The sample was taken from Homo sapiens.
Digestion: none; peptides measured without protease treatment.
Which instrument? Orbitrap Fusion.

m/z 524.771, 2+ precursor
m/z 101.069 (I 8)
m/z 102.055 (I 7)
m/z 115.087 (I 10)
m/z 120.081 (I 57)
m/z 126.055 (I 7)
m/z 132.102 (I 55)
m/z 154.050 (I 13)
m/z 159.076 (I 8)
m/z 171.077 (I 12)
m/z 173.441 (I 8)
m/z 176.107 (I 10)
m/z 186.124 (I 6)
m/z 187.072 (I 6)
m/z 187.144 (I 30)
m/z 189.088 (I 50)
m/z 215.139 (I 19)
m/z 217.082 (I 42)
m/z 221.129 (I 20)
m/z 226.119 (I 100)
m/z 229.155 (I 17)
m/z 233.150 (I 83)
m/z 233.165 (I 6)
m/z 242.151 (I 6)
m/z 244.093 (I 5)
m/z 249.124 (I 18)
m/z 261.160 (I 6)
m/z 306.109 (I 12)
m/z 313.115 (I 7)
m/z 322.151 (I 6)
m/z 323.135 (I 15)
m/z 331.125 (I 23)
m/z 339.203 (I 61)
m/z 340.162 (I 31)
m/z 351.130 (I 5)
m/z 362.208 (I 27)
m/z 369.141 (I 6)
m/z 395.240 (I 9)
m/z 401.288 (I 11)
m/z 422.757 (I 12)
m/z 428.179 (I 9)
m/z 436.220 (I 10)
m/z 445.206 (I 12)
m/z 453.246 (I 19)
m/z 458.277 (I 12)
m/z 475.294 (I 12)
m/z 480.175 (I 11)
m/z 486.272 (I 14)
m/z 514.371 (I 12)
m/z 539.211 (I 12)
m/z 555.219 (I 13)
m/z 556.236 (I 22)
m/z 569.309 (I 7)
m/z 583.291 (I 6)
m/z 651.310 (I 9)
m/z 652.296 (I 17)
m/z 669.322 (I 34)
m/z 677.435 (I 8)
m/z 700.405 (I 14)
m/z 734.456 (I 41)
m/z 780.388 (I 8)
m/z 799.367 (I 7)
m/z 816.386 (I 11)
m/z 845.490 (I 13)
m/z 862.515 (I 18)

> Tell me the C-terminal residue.
L/I = leucine or isoleucine.

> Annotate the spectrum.
132.102: y1; 233.150: y2; 217.082: b2; 331.125: b3; 428.179: b4; 556.236: b5; 669.322: b6; 816.386: b7; 215.139: y2-H2O; 362.208: y3-H2O; 475.294: y4-H2O; 700.405: y6-H2O; 313.115: b3-H2O; 539.211: b5-NH3; 651.310: b6-H2O; 652.296: b6-NH3; 799.367: b7-NH3; 189.088: a2; 221.129: internal-FT-CO; 226.119: internal-PQ; 233.165: internal-LF-CO; 242.151: internal-QL; 244.093: internal-EN; 249.124: internal-FT; 261.160: internal-LF; 339.203: internal-PQL; 340.162: internal-NPQ; 453.246: internal-NPQL; 486.272: internal-PQLF; 102.055: imm E; 120.081: imm F

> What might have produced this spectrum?
SENPQLFTI
Match confidence: confident
Apparently also in the isolation window: GEQGYIRLI, 2+, precursor 524.80. Ions: 187.072: b2; 401.288: y3; 514.371: y4; 677.435: y5; 734.456: y6; 862.515: y7